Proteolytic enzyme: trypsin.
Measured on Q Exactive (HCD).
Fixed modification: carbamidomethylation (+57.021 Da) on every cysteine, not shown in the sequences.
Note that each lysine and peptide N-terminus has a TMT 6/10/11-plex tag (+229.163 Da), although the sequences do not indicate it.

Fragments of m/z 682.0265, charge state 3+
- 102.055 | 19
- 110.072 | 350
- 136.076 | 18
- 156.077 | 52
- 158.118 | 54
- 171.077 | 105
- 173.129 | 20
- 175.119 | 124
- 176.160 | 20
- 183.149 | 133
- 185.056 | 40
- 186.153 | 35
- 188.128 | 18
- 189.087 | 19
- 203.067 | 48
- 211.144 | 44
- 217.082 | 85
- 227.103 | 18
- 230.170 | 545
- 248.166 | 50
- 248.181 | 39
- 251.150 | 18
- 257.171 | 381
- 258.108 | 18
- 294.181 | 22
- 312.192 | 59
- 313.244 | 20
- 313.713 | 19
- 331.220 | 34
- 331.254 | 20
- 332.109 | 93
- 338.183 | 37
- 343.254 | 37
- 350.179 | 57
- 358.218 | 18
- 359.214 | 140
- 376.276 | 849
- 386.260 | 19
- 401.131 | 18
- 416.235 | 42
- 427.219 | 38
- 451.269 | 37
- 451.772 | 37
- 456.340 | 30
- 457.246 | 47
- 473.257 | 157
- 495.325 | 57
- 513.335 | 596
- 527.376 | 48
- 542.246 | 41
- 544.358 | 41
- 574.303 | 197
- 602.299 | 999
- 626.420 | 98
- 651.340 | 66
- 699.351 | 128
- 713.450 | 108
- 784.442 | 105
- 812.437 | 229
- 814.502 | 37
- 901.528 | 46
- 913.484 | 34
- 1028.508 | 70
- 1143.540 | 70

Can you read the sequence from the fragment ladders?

Precursor m/z = 682.0265, charge = 3+, neutral mass = 2043.058 Da.

Series: y; read from: C-terminus; start: water plus a proton (19.018):
y1 376.276: +357.258 = K(+229.16)
y2 513.335: +137.059 = H
y3 626.420: +113.085 = L/I
y4 713.450: +87.030 = S
y5 814.502: +101.052 = T
y6 901.528: +87.026 = S
The gap from the last y ion to the whole peptide (MH+) is 1142.54, which corresponds to a gap (residues unknown)

b-ion series, N-terminus onward, starting at 1.007 (a proton):
b1 359.214: +358.207 = E with the terminal +229.16
b2 416.235: +57.021 = G
b3 473.257: +57.022 = G
b4 602.299: +129.042 = E
b5 699.351: +97.052 = P
b6 812.437: +113.086 = L/I
b7 913.484: +101.047 = T
b8 1028.508: +115.024 = D
b9 1143.540: +115.032 = D

The spectrum matches EGGEPITDDSTSLHK, whose calculated mass is 2043.053 Da. The ladders do not distinguish L from I.

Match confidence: 99%
Peak assignments:
602.299,b4
376.276,y1
513.335,y2
230.170,whole tag
257.171,y2²⁺
110.072,imm. H
812.437,b6
574.303,a4
473.257,b3
359.214,b1
183.149,int. PI-CO
699.351,b5
713.450,y4
784.442,a6
171.077,int. ST-H2O
626.420,y3
332.109,int. TDD
217.082,int. TD
1143.540,b9
1028.508,b8
312.192,int. PIT
495.325,y2-H2O
203.067,int. DS
901.528,y6
211.144,int. PI
416.235,b2
542.246,int. PITDD
185.056,int. DS-H2O
427.219,int. PITD
451.772,y6²⁺ iso1
451.269,y6²⁺
338.183,int. SLH
814.502,y5
913.484,b7
331.220,a1
294.181,int. PIT-H2O
189.087,int. ST
102.055,imm. E
313.713,y3²⁺
251.150,int. LH
227.103,int. EP